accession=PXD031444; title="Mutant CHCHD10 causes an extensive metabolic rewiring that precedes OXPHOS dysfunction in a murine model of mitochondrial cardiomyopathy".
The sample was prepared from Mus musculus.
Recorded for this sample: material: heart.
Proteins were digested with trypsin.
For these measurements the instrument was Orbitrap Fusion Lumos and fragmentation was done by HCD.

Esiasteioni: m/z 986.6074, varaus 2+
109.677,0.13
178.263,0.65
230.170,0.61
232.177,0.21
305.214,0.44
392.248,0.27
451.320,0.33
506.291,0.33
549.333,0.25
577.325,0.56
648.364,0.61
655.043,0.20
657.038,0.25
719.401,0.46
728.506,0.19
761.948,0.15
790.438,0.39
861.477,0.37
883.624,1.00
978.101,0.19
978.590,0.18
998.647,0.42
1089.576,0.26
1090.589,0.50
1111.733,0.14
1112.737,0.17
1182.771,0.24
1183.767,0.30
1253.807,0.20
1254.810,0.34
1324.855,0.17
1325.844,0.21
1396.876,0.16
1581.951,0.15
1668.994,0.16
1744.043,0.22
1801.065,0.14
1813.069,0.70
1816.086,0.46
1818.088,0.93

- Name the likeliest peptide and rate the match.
  - (tmtpro)-SNAAAAALDK(tmtpro)K(tmtpro) | almost certain

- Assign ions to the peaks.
  whole tag (305.214); b1 (392.248); y1 (451.320); b2 (506.291); a3 (549.333); b3 (577.325); b4 (648.364); b5 (719.401); b6 (790.438); b7 (861.477); y2 (883.624); precursor-NH3++ (978.101); y3 (998.647); b9 (1089.576); y4 (1111.733); y4 13C (1112.737); y5 (1182.771); y5 13C (1183.767); y6 (1253.807); y7 (1324.855)